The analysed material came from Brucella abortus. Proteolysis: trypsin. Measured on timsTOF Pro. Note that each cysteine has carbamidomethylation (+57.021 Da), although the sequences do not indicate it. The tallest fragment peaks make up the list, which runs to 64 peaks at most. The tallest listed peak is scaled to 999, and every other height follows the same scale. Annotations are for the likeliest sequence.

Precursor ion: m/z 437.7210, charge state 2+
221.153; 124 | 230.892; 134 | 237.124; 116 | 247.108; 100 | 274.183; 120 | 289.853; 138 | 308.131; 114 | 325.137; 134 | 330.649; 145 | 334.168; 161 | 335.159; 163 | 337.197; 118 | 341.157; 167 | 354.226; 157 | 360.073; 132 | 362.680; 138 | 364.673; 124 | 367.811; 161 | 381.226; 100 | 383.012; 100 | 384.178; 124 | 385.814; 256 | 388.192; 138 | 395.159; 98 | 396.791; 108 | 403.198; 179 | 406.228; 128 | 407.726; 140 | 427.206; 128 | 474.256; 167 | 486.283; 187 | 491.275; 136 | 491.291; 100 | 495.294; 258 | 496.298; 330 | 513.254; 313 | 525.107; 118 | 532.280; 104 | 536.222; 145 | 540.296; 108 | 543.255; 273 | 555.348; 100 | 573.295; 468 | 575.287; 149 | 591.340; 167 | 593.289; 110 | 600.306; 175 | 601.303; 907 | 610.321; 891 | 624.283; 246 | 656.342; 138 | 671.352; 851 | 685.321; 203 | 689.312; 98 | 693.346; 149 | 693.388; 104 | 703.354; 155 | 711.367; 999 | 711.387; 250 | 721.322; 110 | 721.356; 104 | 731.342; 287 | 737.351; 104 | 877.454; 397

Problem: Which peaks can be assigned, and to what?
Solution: 711.367 -> y6; 610.321 -> y5; 495.294 -> y4; 693.346 -> y6-H2O; 364.673 -> b6^2; 237.124 -> a2; 593.289 -> y5-NH3; 247.108 -> b2-H2O

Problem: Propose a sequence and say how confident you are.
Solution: YTDYGKK
Probability correct: 95%
Runners-up: n/a

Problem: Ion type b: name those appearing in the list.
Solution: b6.

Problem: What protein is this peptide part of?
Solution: Outer membrane protein, hypothetical (BruAb1_0115, F8WJU2), residues 198 to 204.